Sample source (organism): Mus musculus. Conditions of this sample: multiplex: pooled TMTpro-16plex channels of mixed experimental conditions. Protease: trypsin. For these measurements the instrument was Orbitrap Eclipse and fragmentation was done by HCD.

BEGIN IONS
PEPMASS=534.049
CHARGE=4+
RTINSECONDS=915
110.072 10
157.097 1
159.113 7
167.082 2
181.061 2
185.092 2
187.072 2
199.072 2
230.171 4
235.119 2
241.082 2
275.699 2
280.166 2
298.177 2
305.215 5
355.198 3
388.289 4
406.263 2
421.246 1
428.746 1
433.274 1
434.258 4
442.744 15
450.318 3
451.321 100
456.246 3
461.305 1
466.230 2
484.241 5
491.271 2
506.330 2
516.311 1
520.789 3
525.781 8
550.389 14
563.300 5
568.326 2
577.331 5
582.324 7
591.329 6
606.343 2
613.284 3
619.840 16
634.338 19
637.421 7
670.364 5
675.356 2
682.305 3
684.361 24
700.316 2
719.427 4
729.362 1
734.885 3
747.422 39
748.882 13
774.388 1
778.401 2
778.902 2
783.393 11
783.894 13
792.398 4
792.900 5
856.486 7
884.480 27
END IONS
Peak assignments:
| m/z | ion |
|---|---|
| 110.072 | imm. H |
| 157.097 | int(PS-CO) |
| 167.082 | int(PS-H2O) |
| 185.092 | int(PS) |
| 187.072 | int(GE) |
| 235.119 | int(HP) |
| 275.699 | y2(2+) |
| 280.166 | int(PSL-H2O) |
| 298.177 | int(PSL) |
| 305.215 | intact tag |
| 355.198 | int(PSLG) |
| 406.263 | a1 |
| 434.258 | b1 |
| 442.744 | b5(2+) |
| 451.321 | y1 |
| 484.241 | int(PSLGE) |
| 491.271 | b6(2+) |
| 525.781 | b7-H2O(2+) |
| 550.389 | y2 |
| 563.300 | b2 |
| 582.324 | b8-H2O(2+) |
| 591.329 | b8(2+) |
| 606.343 | a3 |
| 613.284 | int(PSLGEE) |
| 619.840 | b9(2+) |
| 634.338 | b3 |
| 637.421 | y3 |
| 675.356 | b10-H2O(2+) |
| 684.361 | b10(2+) |
| 719.427 | a4 |
| 747.422 | b4 |
| 748.882 | b11(2+) |
| 783.393 | b12-H2O(2+) |
| 783.894 | b12-H2O(2+) 13C |
| 792.398 | b12(2+) |
| 792.900 | b12(2+) 13C |
| 856.486 | a5 |
| 884.480 | b5 |
Peptide: (+304.21)-EEAIHPSLGEESVK(+304.21) (confident)
Elemental formula: C81[13C]14H155N19[15N]4O31 | Matched intensity: 86% | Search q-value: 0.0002 | Protein: Nestin (Nes, Q6P5H2) | Observed mass: 2132.167 Da